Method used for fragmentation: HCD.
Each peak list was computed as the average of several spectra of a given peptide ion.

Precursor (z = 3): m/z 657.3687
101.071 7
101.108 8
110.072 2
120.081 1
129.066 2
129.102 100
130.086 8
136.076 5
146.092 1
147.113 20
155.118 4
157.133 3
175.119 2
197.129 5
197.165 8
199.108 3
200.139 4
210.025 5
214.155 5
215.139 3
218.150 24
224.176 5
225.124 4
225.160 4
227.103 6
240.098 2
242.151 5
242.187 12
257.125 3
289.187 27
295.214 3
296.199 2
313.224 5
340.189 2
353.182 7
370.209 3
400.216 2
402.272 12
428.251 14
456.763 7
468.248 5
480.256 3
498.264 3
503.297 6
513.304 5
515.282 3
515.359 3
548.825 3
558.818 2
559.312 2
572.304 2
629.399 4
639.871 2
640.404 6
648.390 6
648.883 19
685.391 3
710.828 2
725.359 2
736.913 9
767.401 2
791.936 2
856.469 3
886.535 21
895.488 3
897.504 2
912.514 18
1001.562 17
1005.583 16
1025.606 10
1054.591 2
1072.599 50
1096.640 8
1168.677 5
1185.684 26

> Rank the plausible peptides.
KLADSGLNIIAAKGLTDAAQ
Chance of being right: 0.99

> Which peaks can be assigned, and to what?
101.071: imm(Q)
101.108: a1
129.066: y1-18
224.176: b2-18
225.160: b2-17
242.187: b2
295.214: b3-18
296.199: b3-17
313.224: b3
400.216: b8(2+)
428.251: b4
456.763: b9(2+)
513.304: b10(2+)
515.282: b5
548.825: b11(2+)
572.304: b6
639.871: b13-17(2+)
648.390: b13(2+)
685.391: b7
895.488: b9-17
912.514: b9
1025.606: b10
1096.640: b11

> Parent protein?
Succinate--CoA ligase [ADP-forming] subunit beta (sucC, P0A836), residues 360 to 379.

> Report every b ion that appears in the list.
b2, b3, b4, b5, b6, b7, b8, b9, b10, b11 and b13.

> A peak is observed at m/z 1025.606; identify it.
m/z 1025.606 corresponds to b10, i.e. the first 10 residues (KLADSGLNII), charge 1+.